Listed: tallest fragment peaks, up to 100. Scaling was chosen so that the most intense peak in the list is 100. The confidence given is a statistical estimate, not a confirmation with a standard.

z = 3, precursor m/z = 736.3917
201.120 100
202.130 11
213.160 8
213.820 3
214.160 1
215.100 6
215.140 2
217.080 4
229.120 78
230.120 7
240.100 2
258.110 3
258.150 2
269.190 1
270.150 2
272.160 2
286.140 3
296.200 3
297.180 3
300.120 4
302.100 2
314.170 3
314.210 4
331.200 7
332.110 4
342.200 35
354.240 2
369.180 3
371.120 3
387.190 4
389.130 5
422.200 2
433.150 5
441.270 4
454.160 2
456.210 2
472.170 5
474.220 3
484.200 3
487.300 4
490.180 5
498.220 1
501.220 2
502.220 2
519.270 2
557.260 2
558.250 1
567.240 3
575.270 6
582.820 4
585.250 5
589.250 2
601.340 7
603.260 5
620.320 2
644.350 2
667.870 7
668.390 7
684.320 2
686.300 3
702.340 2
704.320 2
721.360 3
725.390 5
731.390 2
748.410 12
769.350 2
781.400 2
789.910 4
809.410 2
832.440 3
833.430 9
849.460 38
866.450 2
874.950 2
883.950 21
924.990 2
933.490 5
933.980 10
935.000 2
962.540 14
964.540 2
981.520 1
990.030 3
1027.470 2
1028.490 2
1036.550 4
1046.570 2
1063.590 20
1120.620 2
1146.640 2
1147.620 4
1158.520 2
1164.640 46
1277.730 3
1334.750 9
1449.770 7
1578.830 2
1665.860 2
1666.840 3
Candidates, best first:
  DILVTSEDGITTITFNRPSK 99%
PTMs: none; Theoretical neutral mass: 2206.1481 Da; Mass error: +2.3 ppm; Bonds covered: 17 of 19; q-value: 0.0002; Measured neutral mass: 2206.153 Da
Assigned peaks: a2 (201.120), b2 (229.120), y10 (1164.640), y7 (849.460), b3 (342.200), y16(2+) (883.950), y9 (1063.590), y8 (962.540), y6 (748.410), y15(2+) (833.430), y12 (1334.750), int. LV (213.160), y3 (331.200), y5 (601.340), y13 (1449.770), y12(2+) (667.870), y17(2+) (933.490), y13(2+) (725.390), int. SEDG (389.130), int. SED (332.110), y14(2+) (789.910), y10(2+) (582.820), y10-NH3 (1147.620), y4 (487.300), a3 (314.210), int. DGIT (387.190), b4 (441.270), y18(2+) (990.030), y7-NH3 (832.440), y11 (1277.730), y3-NH3 (314.170), int. DGI (286.140), y16-H2O(2+) (874.950), int. EDG (302.100), y14 (1578.830), y15 (1665.860), y14-NH3(2+) (781.400), y10-H2O (1146.640), int. GIT (272.160), int. TFNR (519.270), y19(2+) (1046.570), y6-NH3 (731.390), int. IT (215.140), y18-NH3(2+) (981.520)

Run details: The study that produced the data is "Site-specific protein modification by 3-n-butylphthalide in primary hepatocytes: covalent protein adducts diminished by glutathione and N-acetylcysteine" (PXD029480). Organism: Rattus norvegicus. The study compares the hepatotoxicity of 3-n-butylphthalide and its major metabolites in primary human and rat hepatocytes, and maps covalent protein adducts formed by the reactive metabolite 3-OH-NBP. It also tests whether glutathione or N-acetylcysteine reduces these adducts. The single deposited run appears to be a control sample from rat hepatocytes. Cleaved with trypsin. The spectra were recorded on Q Exactive HF-X.